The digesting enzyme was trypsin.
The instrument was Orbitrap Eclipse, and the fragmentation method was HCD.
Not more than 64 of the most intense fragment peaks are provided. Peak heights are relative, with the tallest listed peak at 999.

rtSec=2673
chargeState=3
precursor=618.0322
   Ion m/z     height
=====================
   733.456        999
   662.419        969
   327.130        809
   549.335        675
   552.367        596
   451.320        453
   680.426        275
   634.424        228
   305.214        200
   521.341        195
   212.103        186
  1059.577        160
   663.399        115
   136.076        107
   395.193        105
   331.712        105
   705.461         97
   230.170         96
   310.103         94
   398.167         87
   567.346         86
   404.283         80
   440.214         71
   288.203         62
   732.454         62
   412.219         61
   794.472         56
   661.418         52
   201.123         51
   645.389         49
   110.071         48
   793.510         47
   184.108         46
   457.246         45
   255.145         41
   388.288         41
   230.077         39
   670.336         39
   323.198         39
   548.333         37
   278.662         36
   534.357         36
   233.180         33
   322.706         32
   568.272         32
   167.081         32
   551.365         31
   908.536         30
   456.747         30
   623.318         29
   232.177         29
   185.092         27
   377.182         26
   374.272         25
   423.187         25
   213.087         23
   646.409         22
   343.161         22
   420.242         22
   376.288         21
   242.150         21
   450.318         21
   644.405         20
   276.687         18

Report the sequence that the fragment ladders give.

Precursor m/z 618.0322, charge 3+, neutral mass 1851.075 Da.

y ladder from the C-terminus, baseline water + proton = 19.018:
y1 451.320: +432.302 = K(+304.21)
y2 552.367: +101.047 = T
y3 680.426: +128.059 = Q
y4 793.510: +113.084 = L/I
y5 908.536: +115.026 = D
From the final y ion to the full peptide (MH+): 943.55 = a gap of unknown composition

In the b series, reading runs from the N-terminus and begins at a proton (1.007):
b2 549.335: +548.328 = a gap (could be F + P, or L/I + M, after taking off the terminal +304.21, in either order)
b3 662.419: +113.084 = L/I
b4 733.456: +71.037 = A
b ion 1059.577: +326.121 = maybe Y + Y

From b 733.456, y 908.536 and the neutral mass: 211.10 = a gap (could be N + P, in either order)

Together the steps give [548.328 Da]LA[211.10 Da]DLQTK[+304.2071], with each open stretch written as its mass. Each L may be isoleucine.

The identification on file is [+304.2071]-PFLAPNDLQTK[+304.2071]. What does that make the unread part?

Gap 548.328 -> [+304.2071]-PF (548.328)
Gap 211.10 -> PN (211.096)
The peptide's calculated mass is 1851.075 Da.

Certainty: 0.99
Assigned peaks: 184.108 int PN-CO, 212.103 int PN, 230.077 int ND, 242.150 int LQ, 276.687 y2++, 305.214 tag ion, 327.130 int PND, 331.712 y3-H2O++, 343.161 int NDL, 374.272 a1+, 398.167 int APND, 440.214 int PNDL, 451.320 y1+, 521.341 a2+, 534.357 y2-H2O+, 549.335 b2+, 552.367 y2+, 568.272 int PNDLQ, 634.424 a3+, 644.405 b3-H2O+, 662.419 b3+, 663.399 y3-NH3+, 680.426 y3+, 705.461 a4+, 733.456 b4+, 793.510 y4+, 908.536 y5+, 1059.577 b7+